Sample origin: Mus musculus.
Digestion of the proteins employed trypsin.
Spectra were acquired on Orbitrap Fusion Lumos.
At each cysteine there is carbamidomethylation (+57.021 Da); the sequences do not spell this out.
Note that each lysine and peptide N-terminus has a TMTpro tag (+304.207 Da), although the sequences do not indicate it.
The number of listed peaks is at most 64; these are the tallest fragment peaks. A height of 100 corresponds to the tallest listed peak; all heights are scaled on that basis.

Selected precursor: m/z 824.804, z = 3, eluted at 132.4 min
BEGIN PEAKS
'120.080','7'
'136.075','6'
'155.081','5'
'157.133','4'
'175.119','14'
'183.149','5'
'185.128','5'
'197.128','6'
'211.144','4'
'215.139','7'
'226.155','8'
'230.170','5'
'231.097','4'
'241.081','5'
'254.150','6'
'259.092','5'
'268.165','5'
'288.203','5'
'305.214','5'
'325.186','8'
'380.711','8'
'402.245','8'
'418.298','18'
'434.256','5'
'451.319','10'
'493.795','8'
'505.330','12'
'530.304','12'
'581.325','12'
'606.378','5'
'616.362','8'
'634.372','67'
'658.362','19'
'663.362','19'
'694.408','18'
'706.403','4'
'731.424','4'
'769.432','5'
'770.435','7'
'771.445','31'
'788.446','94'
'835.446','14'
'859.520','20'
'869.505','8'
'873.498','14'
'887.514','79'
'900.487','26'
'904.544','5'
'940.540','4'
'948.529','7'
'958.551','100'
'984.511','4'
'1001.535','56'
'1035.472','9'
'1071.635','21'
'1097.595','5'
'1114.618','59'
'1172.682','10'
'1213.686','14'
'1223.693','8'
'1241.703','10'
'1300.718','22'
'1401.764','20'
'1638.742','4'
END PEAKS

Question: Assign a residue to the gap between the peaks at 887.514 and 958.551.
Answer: The match is alanine (A): gap 71.037, residue mass 71.037.

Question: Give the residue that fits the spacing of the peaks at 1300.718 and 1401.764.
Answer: Difference 101.046, in line with threonine (T) (residue mass 101.048).

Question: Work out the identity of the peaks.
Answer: y1+ +R 175.119; y2+ +L 288.203; y3+ +N 402.245; y4+ +Q 530.304; y5+ +Q 658.362; y6+ +L 771.445; y7+ +E 900.487; y8+ +T 1001.535; y9+ +L 1114.618; y10+ +V 1213.686; y11+ +S 1300.718; y12+ +T 1401.764; b1+ +I 418.298; b2+ +S 505.330; b3+ +E 634.372; b4+ +P 731.424; b5+ +G 788.446; b6+ +V 887.514; b7+ +A 958.551; b8+ +L 1071.635; b9+ +T 1172.682; y8-NH3+ 984.511; y9-NH3+ 1097.595; b3-H2O+ 616.362; b5-H2O+ 770.435; b6-H2O+ 869.505; b7-H2O+ 940.540; b10-H2O+ 1241.703; a3+ 606.378; a6+ 859.520; PG internal 155.081; AL-CO internal 157.133; AL internal 185.128; LT-H2O internal 197.128; LT internal 215.139; TE internal 231.097; PGV internal 254.150; PGVA internal 325.186; tag ion 305.214

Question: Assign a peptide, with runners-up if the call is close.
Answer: ISEPGVALTSVLTELQQNLR
How sure: very high

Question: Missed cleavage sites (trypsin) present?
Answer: No site was missed.

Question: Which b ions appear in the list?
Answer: b1, b2, b3, b4, b5, b6, b7, b8 and b9.

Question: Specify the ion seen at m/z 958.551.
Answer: m/z: 958.551 | Ion: b7+ | Description: the first 7 residues (ISEPGVA), charge 1+

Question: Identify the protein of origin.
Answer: AP-4 complex subunit epsilon-1 (Ap4e1, Q80V94), residues 1043 to 1062.